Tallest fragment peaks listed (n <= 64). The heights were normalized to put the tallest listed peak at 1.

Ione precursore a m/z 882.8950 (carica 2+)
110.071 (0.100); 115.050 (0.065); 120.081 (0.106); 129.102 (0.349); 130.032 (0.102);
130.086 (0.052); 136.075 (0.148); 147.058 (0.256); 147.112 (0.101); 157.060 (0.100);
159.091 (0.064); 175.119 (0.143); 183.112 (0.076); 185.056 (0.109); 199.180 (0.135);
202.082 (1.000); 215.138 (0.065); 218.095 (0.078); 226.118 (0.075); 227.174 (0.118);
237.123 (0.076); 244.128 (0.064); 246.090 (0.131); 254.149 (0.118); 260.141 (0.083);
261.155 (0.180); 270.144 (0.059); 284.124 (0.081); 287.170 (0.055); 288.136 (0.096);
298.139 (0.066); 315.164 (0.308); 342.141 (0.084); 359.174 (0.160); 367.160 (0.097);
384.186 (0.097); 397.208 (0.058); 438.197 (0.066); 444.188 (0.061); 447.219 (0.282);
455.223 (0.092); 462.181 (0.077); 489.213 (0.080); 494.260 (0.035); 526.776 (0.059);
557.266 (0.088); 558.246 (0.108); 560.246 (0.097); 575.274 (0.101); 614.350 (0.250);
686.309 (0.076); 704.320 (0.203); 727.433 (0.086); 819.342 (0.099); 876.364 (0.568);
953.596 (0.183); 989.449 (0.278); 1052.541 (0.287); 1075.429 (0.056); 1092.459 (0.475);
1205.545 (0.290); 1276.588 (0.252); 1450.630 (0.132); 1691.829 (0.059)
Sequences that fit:
1. SNLC(+71.04)ALCIGDEQGENK (high)
Formula: C70H117N21O28S2
Calculated mass: 1763.7818 Da
Precursor mass error: -3.6 ppm
Share of listed intensity explained: 64%
Organism: Homo sapiens
Order not fixed by the main ion series: S1-N2, G13-E14
Annotated peaks:
| m/z | ion |
|---|---|
| 129.102 | y1-H2O |
| 130.086 | y1-NH3 |
| 147.112 | y1 |
| 185.056 | b2-NH3 |
| 202.082 | b2 |
| 218.095 | internal-C(+71.04)A-CO |
| 244.128 | y2-NH3 |
| 246.090 | internal-C(+71.04)A |
| 260.141 | internal-LC(+71.04)-CO |
| 261.155 | y2 |
| 287.170 | a3 |
| 288.136 | internal-LC(+71.04) |
| 298.139 | b3-NH3 |
| 315.164 | b3 |
| 359.174 | internal-LC(+71.04)A |
| 447.219 | y4 |
| 462.181 | internal-C(+71.04)ALC |
| 489.213 | b4 |
| 557.266 | y5-H2O |
| 558.246 | y5-NH3 |
| 560.246 | b5 |
| 575.274 | y5 |
| 686.309 | y6-H2O |
| 704.320 | y6 |
| 819.342 | y7 |
| 876.364 | y8 |
| 989.449 | y9 |
| 1075.429 | y10-NH3 |
| 1092.459 | y10 |
| 1205.545 | y11 |
| 1276.588 | y12 |
| 1450.630 | y13 |

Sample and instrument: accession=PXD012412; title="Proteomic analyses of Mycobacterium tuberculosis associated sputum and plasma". The study covers Mycobacterium tuberculosis and Homo sapiens. Sample details: extract: FASP tryptic digest. Enzyme used for proteolysis: trypsin. Fragmentation by HCD; spectra measured on Q Exactive.